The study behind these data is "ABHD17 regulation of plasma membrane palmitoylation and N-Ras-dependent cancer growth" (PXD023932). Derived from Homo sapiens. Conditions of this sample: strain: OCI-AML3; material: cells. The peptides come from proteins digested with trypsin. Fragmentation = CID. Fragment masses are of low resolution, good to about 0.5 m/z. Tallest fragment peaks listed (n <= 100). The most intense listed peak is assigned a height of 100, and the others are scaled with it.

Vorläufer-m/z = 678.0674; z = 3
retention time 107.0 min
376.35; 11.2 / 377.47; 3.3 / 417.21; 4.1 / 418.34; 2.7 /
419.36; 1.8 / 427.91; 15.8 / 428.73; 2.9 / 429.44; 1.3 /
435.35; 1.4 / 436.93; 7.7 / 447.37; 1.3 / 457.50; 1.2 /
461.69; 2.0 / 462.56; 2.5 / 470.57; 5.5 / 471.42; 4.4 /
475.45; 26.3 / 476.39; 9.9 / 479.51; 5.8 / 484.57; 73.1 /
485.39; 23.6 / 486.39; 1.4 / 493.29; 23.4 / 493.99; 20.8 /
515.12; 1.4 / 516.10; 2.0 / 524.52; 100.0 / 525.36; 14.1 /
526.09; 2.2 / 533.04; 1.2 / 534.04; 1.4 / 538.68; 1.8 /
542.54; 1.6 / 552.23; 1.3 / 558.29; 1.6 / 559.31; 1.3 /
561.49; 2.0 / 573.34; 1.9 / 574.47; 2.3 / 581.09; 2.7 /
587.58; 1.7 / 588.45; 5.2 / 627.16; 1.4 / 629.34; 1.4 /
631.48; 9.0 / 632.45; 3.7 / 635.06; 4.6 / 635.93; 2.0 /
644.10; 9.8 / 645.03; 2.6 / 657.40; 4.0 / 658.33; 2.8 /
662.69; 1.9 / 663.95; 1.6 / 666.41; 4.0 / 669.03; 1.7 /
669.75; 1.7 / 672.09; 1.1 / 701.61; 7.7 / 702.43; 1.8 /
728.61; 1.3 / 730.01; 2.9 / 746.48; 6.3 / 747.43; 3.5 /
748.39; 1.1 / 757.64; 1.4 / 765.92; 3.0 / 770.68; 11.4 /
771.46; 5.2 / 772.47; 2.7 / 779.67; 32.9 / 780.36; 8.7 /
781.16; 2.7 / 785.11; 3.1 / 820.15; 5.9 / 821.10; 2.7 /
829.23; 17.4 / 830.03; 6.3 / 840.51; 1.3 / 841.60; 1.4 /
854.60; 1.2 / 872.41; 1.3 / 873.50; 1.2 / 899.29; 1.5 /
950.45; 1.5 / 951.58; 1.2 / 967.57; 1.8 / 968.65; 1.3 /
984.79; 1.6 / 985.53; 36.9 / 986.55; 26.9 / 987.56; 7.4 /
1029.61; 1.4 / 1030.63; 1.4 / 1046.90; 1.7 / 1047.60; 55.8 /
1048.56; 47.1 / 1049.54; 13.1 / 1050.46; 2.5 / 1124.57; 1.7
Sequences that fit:
1. K[+229.1629]AEVNTIPGFDGVVK[+229.1629] 90%
2. [+229.1629]-KAEVNTIPGFDGVVK[+229.1629] 5%
Calculated monoisotopic mass: 2031.1770 Da
Share of listed intensity explained: 70%
Bond coverage: 8 of 14
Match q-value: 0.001
From protein: Propionyl-CoA carboxylase alpha chain, mitochondrial (PCCA, P05165)
Protein positions: 186-200
Organism: Homo sapiens
Labelled peaks (first sequence): y(8)++ = 524.52 | b(7)-H2O++ = 484.57 | y(8) = 1047.60 | y(8) isotope = 1048.56 | b(7) = 985.53 | b(13)++ = 779.67 | b(7) isotope = 986.55 | y(2) = 475.45 | b(7)++ = 493.29 | b(14)++ or y(14)-H2O++ = 829.23 | b(6)-H2O++ = 427.91 | b(13)-H2O++ = 770.68 | y(1) = 376.35 | y(2) isotope = 476.39 | b(10)++ = 644.10 | y(4) = 631.48 | b(6)++ = 436.93 | b(11)++ = 701.61 | y(5) = 746.48 | b(4) = 657.40 | y(4) isotope = 632.45 | y(5) isotope = 747.43 | y(1) isotope = 377.47 | b(12)++ = 730.01 | y(9)++ = 581.09 | y(3) = 574.47